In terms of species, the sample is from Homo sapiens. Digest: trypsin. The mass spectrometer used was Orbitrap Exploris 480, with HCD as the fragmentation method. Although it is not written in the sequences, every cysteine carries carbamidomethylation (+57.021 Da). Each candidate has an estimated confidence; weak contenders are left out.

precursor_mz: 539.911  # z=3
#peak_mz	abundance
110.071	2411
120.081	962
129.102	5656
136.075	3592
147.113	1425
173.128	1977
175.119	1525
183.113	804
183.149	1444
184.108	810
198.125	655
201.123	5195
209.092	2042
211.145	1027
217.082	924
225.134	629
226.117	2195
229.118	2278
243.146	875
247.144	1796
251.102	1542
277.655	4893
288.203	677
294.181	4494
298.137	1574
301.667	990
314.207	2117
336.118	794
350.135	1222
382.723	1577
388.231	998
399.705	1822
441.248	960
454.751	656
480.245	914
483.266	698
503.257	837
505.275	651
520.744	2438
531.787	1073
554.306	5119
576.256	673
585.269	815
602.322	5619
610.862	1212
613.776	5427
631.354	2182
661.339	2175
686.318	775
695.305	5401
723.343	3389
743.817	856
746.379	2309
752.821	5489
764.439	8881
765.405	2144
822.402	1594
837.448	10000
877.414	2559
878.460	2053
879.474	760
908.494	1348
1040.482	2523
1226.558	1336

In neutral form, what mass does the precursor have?
Mass (neutral) 1616.711 Da, computed as (m/z − 1.00728) × 3.

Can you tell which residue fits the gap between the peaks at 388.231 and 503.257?
gap=115.026; residue=asparagine (N) with deamidation; residue mass=115.027

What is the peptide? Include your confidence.
- IDYGEYMDKN(+0.98)NVR (95%)

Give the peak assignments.
y1 (175.119), y3 (388.231), y4 (503.257), y5 (631.354), y6 (746.379), y7 (877.414), y8 (1040.482), y8++ (520.744), y9++ (585.269), y10 (1226.558), y10++ (613.776), y11++ (695.305), y12++ (752.821), b2 (229.118), y9-H2O++ (576.256), y12-H2O++ (743.817), a2 (201.123), internal-DYG (336.118), internal-YGE (350.135), Imm-Y (136.075)

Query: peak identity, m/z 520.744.
Identity of m/z 520.744: y8++ - the last 8 residues (YMDKNNVR), charge 2+.

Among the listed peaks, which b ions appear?
b2.

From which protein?
Single-stranded DNA-binding protein, mitochondrial (SSBP1, Q04837), residues 114 to 126.

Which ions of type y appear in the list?
y1, y3, y4, y5, y6, y7, y8, y9, y10, y11 and y12.